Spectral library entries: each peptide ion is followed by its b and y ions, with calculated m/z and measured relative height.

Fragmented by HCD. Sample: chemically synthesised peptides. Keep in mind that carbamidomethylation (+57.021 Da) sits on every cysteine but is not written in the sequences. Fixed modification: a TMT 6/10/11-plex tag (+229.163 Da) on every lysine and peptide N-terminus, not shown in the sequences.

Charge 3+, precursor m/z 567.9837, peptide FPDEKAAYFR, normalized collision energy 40
175.119/78 (y1)|322.187/10 (y2)|377.239/75 (b1)|474.291/2 (b2)|485.251/9 (y3)|492.795/16 (y6 2+)
538.313/35 (b5 2+)|556.288/12 (y4)|557.316/66 (y7 2+)|573.832/42 (b6 2+)|589.318/49 (b3)|609.350/49 (b7 2+)
614.830/7 (y8 2+)|627.325/16 (y5)|663.356/100 (y9 2+)|690.882/17 (b8 2+)|718.361/10 (b4)|764.416/14 (b9 2+)
984.583/2 (y6)|1113.625/3 (y7)|1228.652/3 (y8)|1325.705/9 (y9)

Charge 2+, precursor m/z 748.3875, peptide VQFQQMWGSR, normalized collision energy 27
175.119/41 (y1)|262.151/26 (y2)|319.172/14 (y3)|329.239/100 (b1)|457.297/48 (b2)|505.252/21 (y4)
604.366/23 (b3)|636.292/17 (y5)|732.424/39 (b4)|764.351/18 (y6)|860.483/47 (b5)|892.409/20 (y7)
991.523/55 (b6)|1039.478/30 (y8)|1167.536/78 (y9)|1177.603/17 (b7)

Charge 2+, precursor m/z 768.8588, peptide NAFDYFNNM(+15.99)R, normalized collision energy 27
175.119/15 (y1)|322.154/1 (y2)|344.213/22 (b1)|415.250/19 (b2)|436.197/2 (y3)|550.240/2 (y4)
562.319/12 (b3)|677.346/100 (b4)|697.309/3 (y5)|840.409/19 (b5)|860.372/33 (y6)|975.399/4 (y7)
987.477/14 (b6)|1101.520/11 (b7)|1122.467/6 (y8)|1193.504/4 (y9)|1215.563/7 (b8)|1362.599/3 (b9)